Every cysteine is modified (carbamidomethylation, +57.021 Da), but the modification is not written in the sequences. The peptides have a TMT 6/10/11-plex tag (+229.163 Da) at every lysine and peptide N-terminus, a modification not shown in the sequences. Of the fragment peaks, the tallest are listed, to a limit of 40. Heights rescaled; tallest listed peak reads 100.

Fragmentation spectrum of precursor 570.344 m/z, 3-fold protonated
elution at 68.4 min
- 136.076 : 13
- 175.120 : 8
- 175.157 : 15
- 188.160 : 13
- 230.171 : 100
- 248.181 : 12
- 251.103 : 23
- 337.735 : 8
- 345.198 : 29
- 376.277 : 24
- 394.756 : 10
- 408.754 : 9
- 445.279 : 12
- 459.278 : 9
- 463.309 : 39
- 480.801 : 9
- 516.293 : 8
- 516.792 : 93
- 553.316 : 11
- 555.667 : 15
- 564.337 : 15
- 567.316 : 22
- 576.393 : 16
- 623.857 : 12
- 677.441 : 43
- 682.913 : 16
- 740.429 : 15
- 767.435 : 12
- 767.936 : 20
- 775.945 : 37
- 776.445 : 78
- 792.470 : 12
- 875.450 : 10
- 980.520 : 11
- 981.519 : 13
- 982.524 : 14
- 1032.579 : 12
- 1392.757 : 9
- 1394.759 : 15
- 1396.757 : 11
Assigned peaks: 376.277 y1 | 463.309 y2 | 576.393 y3 | 677.441 y4 | 792.470 y5 | 682.913 y8²⁺ | 345.198 b1 | 408.754 b3²⁺ | 459.278 b4²⁺ | 1032.579 b5 | 516.792 b5²⁺ | 567.316 b6²⁺ | 623.857 b7²⁺ | 564.337 parent-H2O³⁺ | 230.171 tag ion
Candidate sequences:
- DKNTDTLSK | 99%
Calculated mass: 1707.9975 Da; Explained intensity: 53%; Neutral mass: 1708.010 Da; Order taken from the database: K2-N3

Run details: The proteins were cleaved with trypsin. The experiment used Q Exactive HF as its mass spectrometer.